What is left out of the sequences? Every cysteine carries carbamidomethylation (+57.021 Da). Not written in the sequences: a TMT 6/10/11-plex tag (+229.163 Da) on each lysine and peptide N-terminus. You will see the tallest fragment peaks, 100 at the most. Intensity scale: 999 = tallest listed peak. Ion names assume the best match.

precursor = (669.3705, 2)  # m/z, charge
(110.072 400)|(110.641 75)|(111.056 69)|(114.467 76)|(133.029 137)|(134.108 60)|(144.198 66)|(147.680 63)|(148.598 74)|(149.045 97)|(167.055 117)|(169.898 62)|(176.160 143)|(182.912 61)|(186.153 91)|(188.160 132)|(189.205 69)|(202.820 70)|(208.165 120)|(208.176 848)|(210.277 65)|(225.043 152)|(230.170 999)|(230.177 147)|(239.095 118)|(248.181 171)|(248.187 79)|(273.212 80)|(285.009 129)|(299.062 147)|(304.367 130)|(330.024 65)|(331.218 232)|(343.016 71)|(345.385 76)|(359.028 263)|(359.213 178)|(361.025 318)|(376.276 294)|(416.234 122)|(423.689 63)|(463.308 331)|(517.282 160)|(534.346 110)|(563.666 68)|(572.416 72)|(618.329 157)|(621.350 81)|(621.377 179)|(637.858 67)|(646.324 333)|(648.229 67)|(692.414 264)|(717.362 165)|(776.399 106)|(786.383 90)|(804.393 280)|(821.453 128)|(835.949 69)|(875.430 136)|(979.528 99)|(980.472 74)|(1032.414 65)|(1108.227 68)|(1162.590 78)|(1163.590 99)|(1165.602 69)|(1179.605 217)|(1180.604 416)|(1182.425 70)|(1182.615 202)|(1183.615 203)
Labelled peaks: 230.170 = tag ion; 331.218 = a1+; 359.213 = b1+; 376.276 = y1+; 416.234 = b2+; 463.308 = y2+; 517.282 = b3+; 534.346 = y3+; 618.329 = a4+; 621.377 = y4+; 646.324 = b4+; 692.414 = y5+; 717.362 = b5+; 776.399 = a6+; 786.383 = b6-H2O+; 804.393 = b6+; 821.453 = y6+; 875.430 = b7+; 979.528 = y8+
Peptide call: EGTEASASK
Certainty: near certain, 99%
Close rivals: none
Modifications: only the fixed ones
Bond coverage: 8 of 8
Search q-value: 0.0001
Organism: Homo sapiens
Neutral mass: 1336.726 Da
Order not fixed by the main ion series: none

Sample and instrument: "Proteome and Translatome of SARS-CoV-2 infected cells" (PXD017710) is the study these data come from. The sample is from Homo sapiens. enzyme=trypsin. Fragmentation was carried out by HCD, with Q Exactive HF as the instrument.